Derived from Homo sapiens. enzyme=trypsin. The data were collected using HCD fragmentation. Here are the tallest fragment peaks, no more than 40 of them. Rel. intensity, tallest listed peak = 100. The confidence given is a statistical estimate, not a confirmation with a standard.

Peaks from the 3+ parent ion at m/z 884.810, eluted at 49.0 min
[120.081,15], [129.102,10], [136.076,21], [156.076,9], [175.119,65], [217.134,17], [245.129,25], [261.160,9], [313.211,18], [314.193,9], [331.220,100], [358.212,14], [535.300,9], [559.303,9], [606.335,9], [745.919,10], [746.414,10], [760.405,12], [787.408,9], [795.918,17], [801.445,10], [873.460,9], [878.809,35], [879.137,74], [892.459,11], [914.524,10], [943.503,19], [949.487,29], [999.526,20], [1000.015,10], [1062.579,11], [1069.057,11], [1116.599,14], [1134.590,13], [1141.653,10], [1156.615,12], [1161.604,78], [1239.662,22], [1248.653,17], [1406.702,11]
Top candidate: VSQALRENTYPFLAMIMLKDRR
ID confidence: 90%
Modified residues: none | Formula: C117H194N34O32S2 | Calculated mass: 2651.4040 Da | Share of listed intensity explained: 79% | Source protein: FAS-associated factor 2 (FAF2, Q96CS3) | Neutral mass: 2651.408 Da | Residues the ladder does not order: V1-T9, P11-F12, M15-D20
Fragment ions: Imm-F at 120.08; Imm-Y at 136.08; y1 at 175.12; int. PF-CO at 217.13; int. PF at 245.13; int. FL at 261.16; y2-H2O at 313.21; y2-NH3 at 314.19; y2 at 331.22; int. PFL at 358.21; y12²⁺ at 745.92; y12²⁺+i at 746.41; b13²⁺ at 760.41; b14-NH3²⁺ at 787.41; b14²⁺ at 795.92; y6-NH3 at 801.45; precursor-H2O³⁺ at 878.81; precursor-NH3³⁺ at 879.14; y7-NH3 at 914.52; b9 at 999.53; y8 at 1062.58; y17-NH3²⁺ at 1069.06; y9-NH3 at 1116.60; b20²⁺ at 1161.60; b21²⁺ at 1239.66; b12 at 1406.70